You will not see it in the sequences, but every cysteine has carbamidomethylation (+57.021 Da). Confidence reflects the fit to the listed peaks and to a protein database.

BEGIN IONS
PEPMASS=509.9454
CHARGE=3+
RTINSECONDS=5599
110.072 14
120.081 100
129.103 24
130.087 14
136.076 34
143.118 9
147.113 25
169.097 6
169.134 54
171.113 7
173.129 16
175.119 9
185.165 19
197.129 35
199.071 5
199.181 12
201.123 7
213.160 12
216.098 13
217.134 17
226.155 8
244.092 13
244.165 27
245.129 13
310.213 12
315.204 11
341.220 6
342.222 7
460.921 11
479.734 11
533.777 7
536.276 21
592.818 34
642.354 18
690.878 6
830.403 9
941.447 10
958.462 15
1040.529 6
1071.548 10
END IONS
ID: FPVLLQEDRDAPK
Chance of being right: 99%
PTMs: none; Precursor mass error: +3.3 ppm; Share of listed intensity explained: 74%; Bond coverage: 9 of 12; Neutral mass: 1526.814 Da
Assignments: F immonium = 120.081, y1-H2O = 129.103, y1-NH3 = 130.087, y1 = 147.113, int AP = 169.097, int PV-CO = 169.134, int VL-CO = 185.165, int PV = 197.129, int VL = 213.160, a2 = 217.134, y2-H2O = 226.155, y2 = 244.165, b2 = 245.129, int PVL = 310.213, y3 = 315.204, y12(3+) = 460.921, y8(2+) = 479.734, y9(2+) = 536.276, y10(2+) = 592.818, y11(2+) = 642.354, y12(2+) = 690.878, y7 = 830.403, y8 = 958.462, y9 = 1071.548

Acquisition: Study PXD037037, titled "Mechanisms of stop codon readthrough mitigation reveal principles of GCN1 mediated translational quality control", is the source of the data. Organisms in this study: Caenorhabditis elegans and Homo sapiens. Digestion of the proteins employed trypsin. Recorded with HCD fragmentation (instrument: Q Exactive HF).